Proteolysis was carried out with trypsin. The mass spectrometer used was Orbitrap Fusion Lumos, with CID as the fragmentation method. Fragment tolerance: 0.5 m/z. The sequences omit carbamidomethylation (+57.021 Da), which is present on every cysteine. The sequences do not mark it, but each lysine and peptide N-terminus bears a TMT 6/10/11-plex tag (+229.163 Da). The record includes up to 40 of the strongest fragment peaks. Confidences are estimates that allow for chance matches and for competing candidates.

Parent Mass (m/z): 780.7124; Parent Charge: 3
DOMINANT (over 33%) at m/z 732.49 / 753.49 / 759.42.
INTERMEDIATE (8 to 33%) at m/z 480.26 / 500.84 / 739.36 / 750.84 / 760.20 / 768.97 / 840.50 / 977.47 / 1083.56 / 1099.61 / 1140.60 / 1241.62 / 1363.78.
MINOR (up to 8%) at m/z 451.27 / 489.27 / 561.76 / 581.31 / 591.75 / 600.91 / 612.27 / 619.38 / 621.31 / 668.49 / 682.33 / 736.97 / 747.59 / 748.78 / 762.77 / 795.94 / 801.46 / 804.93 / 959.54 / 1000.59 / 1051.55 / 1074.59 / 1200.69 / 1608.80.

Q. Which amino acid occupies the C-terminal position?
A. R (arginine).

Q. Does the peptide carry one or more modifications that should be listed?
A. Yes, the peptide bears oxidation on M2.

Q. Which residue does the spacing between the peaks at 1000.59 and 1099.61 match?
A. They sit 99.02 apart, and that matches valine (V) (residue mass 99.07).

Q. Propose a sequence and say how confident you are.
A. NM[+15.9949]QLPNGVTYHTGTYQDR, high, 99%

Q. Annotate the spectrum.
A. 581.31 (y4) | 739.36 (y6 +GT) | 840.50 (y7 +T) | 977.47 (y8 +H) | 489.27 (y8²⁺) | 1140.60 (y9 +Y) | 1241.62 (y10 +T) | 621.31 (y10²⁺) | 1608.80 (y14) | 804.93 (y14²⁺) | 619.38 (b3 +NM[+15.9949]Q) | 732.49 (b4 +L) | 1000.59 (b7 +PNG) | 500.84 (b7²⁺) | 1099.61 (b8 +V) | 1200.69 (b9 +T) | 600.91 (b9²⁺) | 1363.78 (b10 +Y) | 750.84 (b11²⁺ +H) | 1083.56 (b17²⁺) | 959.54 (y8-H2O) | 561.76 (y9-H2O²⁺) | 747.59 (y13-H2O²⁺) | 795.94 (y14-H2O²⁺) | 1074.59 (b17-H2O²⁺)

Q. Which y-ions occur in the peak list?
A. y4, y6, y7, y8, y9, y10 and y14.

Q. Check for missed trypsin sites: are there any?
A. Zero missed sites.

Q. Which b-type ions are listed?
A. b3, b4, b7, b8, b9, b10, b11 and b17.

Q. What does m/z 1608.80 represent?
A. The ion y14 gives the peak at m/z 1608.80; it corresponds to the last 14 residues (PNGVTYHTGTYQDR), charge 1+.